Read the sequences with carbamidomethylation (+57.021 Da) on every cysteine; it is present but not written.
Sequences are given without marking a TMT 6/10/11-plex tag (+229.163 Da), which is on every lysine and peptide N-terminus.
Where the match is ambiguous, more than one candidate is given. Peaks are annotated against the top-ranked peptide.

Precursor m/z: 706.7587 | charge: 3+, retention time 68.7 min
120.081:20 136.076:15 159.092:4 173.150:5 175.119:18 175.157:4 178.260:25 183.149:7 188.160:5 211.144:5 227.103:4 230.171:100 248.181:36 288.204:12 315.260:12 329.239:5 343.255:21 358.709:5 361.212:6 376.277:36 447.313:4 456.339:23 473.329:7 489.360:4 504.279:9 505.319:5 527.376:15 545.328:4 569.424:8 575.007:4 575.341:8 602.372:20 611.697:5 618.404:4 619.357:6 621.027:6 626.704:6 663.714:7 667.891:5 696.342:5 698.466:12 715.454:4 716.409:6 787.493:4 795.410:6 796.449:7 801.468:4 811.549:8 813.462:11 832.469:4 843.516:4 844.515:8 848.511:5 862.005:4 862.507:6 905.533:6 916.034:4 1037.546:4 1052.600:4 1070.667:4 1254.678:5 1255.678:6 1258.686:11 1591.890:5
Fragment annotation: y_1 = 175.119 | y_2 = 288.204 | y_4 = 504.279 | y_7²⁺ = 545.328 | y_11 = 1591.890 | y_11²⁺ = 796.449 | b_1 = 343.255 | b_2 = 456.339 | b_3 = 527.376 | b_5 = 787.493 | b_12²⁺ = 916.034 | a_1 = 315.260 | imm. Y = 136.076 | cleaved tag = 230.171
Interpretation: ILAPYLEIKDSEIR [0.99]
Mods: only the fixed ones; Calculated mass: 2117.2502 Da; Mass error: +1.9 ppm; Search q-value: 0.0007; Precursor neutral mass: 2117.254 Da
Looks chimeric with: MFGMVLEK, charge 2, m/z 706.91; its peaks: y_1 = 376.277 | y_2 = 505.319 | y_3 = 618.404 | b_4 = 696.342 | b_5 = 795.410 | y_5 = 848.511 | y_6 = 905.533 | y_7 = 1052.600

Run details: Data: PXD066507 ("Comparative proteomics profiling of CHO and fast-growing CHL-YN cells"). The analysed material came from Cricetulus griseus. Conditions of this sample: tmt channels: CHO-K1-IgG cells, CHL-YN-IgG cells, lung tissue (triplicates); fraction: 24. Cleaved with trypsin. The mass spectrometer used was Orbitrap Fusion Lumos, with HCD as the fragmentation method.